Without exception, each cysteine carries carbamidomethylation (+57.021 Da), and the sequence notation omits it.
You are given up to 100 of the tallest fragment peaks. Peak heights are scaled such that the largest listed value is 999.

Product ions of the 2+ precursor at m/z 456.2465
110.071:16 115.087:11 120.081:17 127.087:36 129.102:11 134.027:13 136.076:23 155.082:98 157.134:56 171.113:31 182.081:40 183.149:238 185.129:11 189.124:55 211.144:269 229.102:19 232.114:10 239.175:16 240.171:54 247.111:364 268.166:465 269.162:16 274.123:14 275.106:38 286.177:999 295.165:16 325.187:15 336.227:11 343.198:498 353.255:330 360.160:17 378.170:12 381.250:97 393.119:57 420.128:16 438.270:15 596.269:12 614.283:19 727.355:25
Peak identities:
immonium H 110.071
a2 157.134
b2 185.129
y2 269.162
y5-H2O 596.269
y5 614.283
y6 727.355
Sequence: AILEDTHI
Confidence: 45%
Other possibilities: something else, 55%

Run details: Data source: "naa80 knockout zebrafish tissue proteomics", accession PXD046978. organism=Danio rerio. Tissue lysis in NP-40 buffer, reduction/alkylation, protein aggregation capture on magnetic beads, trypsin/LysC digestion, C18 desalting; nanoLC 50 cm C18, 195 min gradient, Orbitrap Exploris 480 DDA Top15 HCD. Conditions of this sample: material: gut; genotype: wild type. Protein cleavage by trypsin. Fragmentation was carried out by HCD, with Orbitrap Exploris 480 as the instrument.